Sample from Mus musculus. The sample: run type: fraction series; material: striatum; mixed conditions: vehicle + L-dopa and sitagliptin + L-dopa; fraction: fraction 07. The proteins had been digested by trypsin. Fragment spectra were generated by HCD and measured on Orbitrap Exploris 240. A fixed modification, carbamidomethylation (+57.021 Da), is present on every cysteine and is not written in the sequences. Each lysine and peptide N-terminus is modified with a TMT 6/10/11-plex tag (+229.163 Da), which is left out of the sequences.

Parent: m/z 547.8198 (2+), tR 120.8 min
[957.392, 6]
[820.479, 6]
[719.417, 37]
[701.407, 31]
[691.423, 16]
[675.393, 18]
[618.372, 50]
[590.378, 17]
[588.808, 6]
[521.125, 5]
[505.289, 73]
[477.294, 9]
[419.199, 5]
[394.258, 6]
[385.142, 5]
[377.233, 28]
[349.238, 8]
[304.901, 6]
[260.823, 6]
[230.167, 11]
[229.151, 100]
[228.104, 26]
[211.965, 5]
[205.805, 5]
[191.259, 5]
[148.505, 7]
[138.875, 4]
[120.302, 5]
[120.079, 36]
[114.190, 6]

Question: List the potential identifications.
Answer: FQLTFPL 0.95

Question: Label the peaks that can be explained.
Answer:
mz,ion
120.08,immonium F
229.15,y(2)
230.17,whole tag
349.24,a(1)
377.23,b(1)
477.29,a(2)
505.29,b(2)
590.38,a(3)
618.37,b(3)
691.42,a(4)
701.41,b(4)-H2O
719.42,b(4)

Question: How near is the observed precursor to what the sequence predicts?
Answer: The calculated value is m/z 547.8260, and the resulting error is -11.3 ppm.